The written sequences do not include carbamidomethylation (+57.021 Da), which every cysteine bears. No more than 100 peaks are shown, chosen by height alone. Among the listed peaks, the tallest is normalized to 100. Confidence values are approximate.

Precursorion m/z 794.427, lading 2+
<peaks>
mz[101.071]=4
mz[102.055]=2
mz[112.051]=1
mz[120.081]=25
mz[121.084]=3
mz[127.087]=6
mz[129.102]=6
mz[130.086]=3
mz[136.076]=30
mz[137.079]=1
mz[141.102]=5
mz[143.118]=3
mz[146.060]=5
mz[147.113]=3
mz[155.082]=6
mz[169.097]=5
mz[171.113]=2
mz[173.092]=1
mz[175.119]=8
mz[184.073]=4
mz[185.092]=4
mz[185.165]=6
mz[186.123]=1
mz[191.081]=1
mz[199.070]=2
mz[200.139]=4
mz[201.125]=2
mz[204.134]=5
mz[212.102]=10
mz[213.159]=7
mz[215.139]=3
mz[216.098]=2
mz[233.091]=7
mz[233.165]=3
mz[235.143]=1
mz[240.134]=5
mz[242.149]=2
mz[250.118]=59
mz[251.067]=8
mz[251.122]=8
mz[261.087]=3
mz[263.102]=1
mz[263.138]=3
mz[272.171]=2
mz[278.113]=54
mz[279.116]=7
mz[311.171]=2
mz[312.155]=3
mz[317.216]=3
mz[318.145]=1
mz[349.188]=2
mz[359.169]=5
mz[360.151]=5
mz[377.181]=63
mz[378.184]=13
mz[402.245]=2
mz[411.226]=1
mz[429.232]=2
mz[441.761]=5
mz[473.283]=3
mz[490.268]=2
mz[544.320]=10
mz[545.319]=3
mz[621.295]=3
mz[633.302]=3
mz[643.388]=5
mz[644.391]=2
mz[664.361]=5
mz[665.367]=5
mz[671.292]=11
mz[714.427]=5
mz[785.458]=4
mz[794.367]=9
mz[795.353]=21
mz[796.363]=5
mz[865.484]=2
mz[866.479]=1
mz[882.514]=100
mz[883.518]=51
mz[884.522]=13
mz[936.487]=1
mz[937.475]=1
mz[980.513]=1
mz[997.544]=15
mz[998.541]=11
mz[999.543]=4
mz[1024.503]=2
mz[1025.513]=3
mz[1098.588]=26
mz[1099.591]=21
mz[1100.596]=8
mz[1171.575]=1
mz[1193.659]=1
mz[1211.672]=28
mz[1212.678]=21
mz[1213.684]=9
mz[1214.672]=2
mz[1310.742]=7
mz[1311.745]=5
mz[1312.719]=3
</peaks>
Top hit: NYVLTDPAAVAANLR - 0.99
Modifications: none
Chemical formula: C70H114N20O22
Explained intensity: 75%
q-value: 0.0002
Protein: Lipoxygenase (D9Q98_005626, A0A9D4TMF3)
Taxon: Chlorella vulgaris
Precursor neutral mass: 1586.839 Da
Order taken from the database: N1-Y2, N13-L14
Peak identities:
882.514	y9
377.181	b3
250.118	a2
278.113	b2
883.518	y9 isotope
136.076	imm. Y
1211.672	y12
1098.588	y11
1099.591	y11 isotope
1212.678	y12 isotope
997.544	y10
884.522	y9 2nd isotope
378.184	b3 isotope
998.541	y10 isotope
544.320	y5
1213.684	y12 2nd isotope
175.119	y1
1100.596	y11 2nd isotope
251.122	a2 isotope
1310.742	y13
213.159	int(VL)
279.116	b2 isotope
185.165	int(VL-28)
714.427	y7
1311.745	y13 isotope
643.388	y6
441.761	y9^2+
141.102	int(PA-28)
240.134	int(PAA)
359.169	b3-18
169.097	int(PA)
785.458	y8
999.543	y10 2nd isotope
545.319	y5 isotope
473.283	y4
215.139	int(LT)
143.118	int(AV-28)
263.138	int(YV)
261.087	b2-17
865.484	y9-17
644.391	y6 isotope
171.113	int(AV)
402.245	y3
490.268	b4
429.232	int(VLTD)
349.188	a3
242.149	int(AAV)
137.079	imm. Y isotope
235.143	int(YV-28)
1193.659	y12-18
980.513	y10-17

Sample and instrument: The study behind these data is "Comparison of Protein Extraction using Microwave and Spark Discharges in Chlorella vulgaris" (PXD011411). Origin (species): Chlorella vulgaris. Experimental condition: material: whole cells; treatment: spark discharge; extract: pellet; time: directly processed. The digestion used trypsin. Fragment spectra were generated by HCD and measured on Q Exactive.